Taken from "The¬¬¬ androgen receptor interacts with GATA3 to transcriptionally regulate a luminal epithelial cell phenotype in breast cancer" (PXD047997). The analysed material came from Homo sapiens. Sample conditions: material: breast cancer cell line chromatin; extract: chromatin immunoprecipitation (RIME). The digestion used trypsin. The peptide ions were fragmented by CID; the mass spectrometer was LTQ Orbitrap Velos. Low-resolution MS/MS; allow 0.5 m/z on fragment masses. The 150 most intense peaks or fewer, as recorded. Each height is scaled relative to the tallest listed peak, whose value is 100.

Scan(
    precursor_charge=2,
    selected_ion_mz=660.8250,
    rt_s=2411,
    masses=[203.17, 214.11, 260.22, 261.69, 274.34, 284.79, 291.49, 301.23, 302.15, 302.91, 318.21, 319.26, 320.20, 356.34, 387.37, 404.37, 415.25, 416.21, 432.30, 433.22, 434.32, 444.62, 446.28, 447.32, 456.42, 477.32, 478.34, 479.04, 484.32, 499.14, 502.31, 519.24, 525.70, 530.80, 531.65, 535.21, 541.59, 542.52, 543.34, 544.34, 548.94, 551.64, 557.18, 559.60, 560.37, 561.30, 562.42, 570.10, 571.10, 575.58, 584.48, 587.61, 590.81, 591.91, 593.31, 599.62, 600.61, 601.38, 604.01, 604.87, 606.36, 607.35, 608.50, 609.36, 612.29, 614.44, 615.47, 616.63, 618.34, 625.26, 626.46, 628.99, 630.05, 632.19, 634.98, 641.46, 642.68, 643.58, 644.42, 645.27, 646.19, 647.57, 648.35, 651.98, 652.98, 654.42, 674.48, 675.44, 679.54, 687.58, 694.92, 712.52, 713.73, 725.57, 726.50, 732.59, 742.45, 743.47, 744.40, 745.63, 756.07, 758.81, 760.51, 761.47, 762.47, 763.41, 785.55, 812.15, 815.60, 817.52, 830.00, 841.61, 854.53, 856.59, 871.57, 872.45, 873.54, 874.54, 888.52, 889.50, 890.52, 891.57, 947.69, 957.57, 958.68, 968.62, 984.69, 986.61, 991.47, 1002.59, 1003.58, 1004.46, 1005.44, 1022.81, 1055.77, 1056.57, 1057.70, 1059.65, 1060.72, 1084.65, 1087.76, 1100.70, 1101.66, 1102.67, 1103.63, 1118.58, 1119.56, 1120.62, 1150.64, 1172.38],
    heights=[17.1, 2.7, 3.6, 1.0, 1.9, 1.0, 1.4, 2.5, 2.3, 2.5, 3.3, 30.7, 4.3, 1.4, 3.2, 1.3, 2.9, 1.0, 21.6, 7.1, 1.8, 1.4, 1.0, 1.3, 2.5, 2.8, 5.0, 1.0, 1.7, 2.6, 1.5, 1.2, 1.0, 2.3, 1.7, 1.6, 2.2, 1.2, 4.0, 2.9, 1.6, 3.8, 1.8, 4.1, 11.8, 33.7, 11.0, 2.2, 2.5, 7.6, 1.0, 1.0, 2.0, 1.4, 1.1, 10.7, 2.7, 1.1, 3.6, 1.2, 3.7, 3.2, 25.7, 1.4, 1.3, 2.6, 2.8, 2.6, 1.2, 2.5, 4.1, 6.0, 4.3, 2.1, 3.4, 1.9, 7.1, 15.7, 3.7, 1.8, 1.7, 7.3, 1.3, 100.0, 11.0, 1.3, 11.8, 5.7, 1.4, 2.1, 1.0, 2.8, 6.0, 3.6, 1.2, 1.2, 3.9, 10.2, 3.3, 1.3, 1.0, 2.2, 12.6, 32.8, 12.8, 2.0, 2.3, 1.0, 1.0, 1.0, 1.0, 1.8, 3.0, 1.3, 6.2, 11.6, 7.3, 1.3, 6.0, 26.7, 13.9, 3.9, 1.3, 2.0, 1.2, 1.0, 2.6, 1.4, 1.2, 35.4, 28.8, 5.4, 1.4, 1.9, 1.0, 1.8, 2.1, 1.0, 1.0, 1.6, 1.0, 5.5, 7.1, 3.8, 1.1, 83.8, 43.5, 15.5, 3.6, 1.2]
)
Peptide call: NGFIQSLKDDPS
Certainty: confident
Modified residues: none | Calculated mass: 1319.6357 Da | Precursor mass error: -0.2 ppm | Share of listed intensity explained: 64% | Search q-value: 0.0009 | Species: Staphylococcus aureus | Observed mass: 1319.635 Da | Peptide ends: one end was not made by the enzyme | Stretches of unproven order: N1-F3
Assigned peaks: 203.17 -> y2, 318.21 -> y3, 433.22 -> y4, 561.30 -> y5, 674.48 -> y6, 761.47 -> y7, 889.50 -> y8, 1002.59 -> y9, 319.26 -> b3, 432.30 -> b4, 560.37 -> b5, 760.51 -> b7, 888.52 -> b8, 1118.58 -> b10, 608.50 -> b11^2+, 872.45 -> y8-NH3, 301.23 -> b3-H2O, 742.45 -> b7-H2O, 1100.70 -> b10-H2O, 1101.66 -> b10-NH3, 743.47 -> b7-NH3 or y7-H2O, 651.98 -> parent-H2O^2+, 434.32 -> y4 iso1, 562.42 -> y5 iso1, 675.44 -> y6 iso1, 762.47 -> y7 iso1, 873.54 -> y8-NH3 iso1, 890.52 -> y8 iso1, 1102.67 -> b10-NH3 iso1, 1119.56 -> b10 iso1